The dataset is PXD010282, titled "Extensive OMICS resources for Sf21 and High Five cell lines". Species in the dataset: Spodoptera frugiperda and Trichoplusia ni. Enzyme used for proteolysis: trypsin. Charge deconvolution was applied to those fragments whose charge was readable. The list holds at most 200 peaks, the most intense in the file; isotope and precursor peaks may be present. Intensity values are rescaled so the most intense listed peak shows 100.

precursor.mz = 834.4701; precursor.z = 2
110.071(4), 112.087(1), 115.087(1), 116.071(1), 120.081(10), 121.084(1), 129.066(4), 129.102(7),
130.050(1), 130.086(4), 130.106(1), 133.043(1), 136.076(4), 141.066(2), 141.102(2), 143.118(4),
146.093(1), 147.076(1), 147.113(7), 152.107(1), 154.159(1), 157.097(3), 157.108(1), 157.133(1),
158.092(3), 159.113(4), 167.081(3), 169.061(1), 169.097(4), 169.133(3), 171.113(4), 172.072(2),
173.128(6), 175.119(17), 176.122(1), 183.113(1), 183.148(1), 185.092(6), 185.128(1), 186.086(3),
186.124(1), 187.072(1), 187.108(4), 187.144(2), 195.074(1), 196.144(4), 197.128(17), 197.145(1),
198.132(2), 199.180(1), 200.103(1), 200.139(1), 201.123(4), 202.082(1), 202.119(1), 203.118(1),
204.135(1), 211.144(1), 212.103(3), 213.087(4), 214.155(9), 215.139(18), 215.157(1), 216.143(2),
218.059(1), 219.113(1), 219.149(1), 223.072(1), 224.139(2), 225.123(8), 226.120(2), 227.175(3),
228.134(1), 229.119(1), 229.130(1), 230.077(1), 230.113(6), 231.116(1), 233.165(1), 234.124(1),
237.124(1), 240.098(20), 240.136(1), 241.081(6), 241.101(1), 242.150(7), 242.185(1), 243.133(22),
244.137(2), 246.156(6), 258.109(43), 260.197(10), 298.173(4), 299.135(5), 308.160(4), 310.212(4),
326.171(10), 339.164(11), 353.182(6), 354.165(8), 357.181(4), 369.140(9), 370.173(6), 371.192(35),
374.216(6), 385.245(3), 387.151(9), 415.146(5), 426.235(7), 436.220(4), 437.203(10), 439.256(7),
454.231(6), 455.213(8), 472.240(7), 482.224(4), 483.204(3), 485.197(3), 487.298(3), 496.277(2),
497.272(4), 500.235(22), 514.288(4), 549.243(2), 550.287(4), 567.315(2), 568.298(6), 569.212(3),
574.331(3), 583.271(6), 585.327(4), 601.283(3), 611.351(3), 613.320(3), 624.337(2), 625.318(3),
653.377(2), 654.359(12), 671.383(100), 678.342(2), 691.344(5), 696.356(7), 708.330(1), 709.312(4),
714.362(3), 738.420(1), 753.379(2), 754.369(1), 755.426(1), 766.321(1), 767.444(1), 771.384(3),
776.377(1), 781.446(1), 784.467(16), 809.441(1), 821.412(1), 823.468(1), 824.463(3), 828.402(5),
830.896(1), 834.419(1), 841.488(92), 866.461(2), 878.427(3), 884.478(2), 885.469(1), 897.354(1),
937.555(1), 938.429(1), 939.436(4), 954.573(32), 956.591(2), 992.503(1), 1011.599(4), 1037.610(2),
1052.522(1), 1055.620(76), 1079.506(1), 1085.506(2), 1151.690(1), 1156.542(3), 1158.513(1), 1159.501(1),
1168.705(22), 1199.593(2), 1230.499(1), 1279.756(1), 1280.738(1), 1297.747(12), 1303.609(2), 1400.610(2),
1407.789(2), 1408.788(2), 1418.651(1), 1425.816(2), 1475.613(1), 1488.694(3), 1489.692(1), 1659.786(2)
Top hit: LEQEITLGIPSLQAR, high
Share of listed intensity explained: 67%
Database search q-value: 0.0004
From protein: Nuclear valosin-containing protein-like (LOC118267430, A0A2H1WAY0)
Residues: 370-384
Species: Spodoptera frugiperda
Observed mass: 1666.926 Da
Residues whose order the peaks leave open: L1-E2
Peak identities:
m/z 175.119: y1
m/z 246.156: y2
m/z 374.216: y3
m/z 487.298: y4
m/z 574.331: y5
m/z 671.383: y6
m/z 784.467: y7
m/z 841.488: y8
m/z 954.573: y9
m/z 1055.620: y10
m/z 1168.705: y11
m/z 1297.747: y12
m/z 1425.816: y13
m/z 243.133: b2
m/z 371.192: b3
m/z 500.235: b4
m/z 613.320: b5
m/z 714.362: b6
m/z 884.478: b8
m/z 157.108: y1-H2O
m/z 158.092: y1-NH3
m/z 229.130: y2-NH3
m/z 653.377: y6-H2O
m/z 654.359: y6-NH3
m/z 767.444: y7-NH3
m/z 824.463: y8-NH3
m/z 1037.610: y10-H2O
m/z 1407.789: y13-H2O
m/z 225.123: b2-H2O
m/z 353.182: b3-H2O
m/z 354.165: b3-NH3
m/z 482.224: b4-H2O
m/z 483.204: b4-NH3
m/z 696.356: b6-H2O
m/z 809.441: b7-H2O
m/z 866.461: b8-H2O
m/z 215.139: a2
m/z 472.240: a4
m/z 585.327: a5
m/z 143.118: int. LG-CO
m/z 157.097: int. PS-CO
m/z 167.081: int. PS-H2O
m/z 171.113: int. LG
m/z 173.128: int. SL-CO
m/z 183.113: int. SL-H2O
m/z 183.148: int. IP-CO
m/z 185.092: int. PS
m/z 200.103: int. QA
m/z 201.123: int. SL
m/z 211.144: int. IP
m/z 214.155: int. LQ-CO
m/z 230.113: int. EQ-CO
m/z 240.098: int. EQ-H2O
m/z 242.150: int. LQ
m/z 258.109: int. EQ
m/z 369.140: int. EQE-H2O
m/z 385.245: int. ITLG
m/z 387.151: int. EQE
m/z 426.235: int. PSLQ
m/z 497.272: int. PSLQA
m/z 112.087: immonium R-NH3
m/z 176.122: y1 iso1
m/z 215.157: int. LQ-CO iso1
m/z 216.143: a2 iso1
m/z 231.116: int. EQ-CO iso1
m/z 241.101: int. EQ-H2O iso1
m/z 244.137: b2 iso1
m/z 1408.788: y13-H2O iso1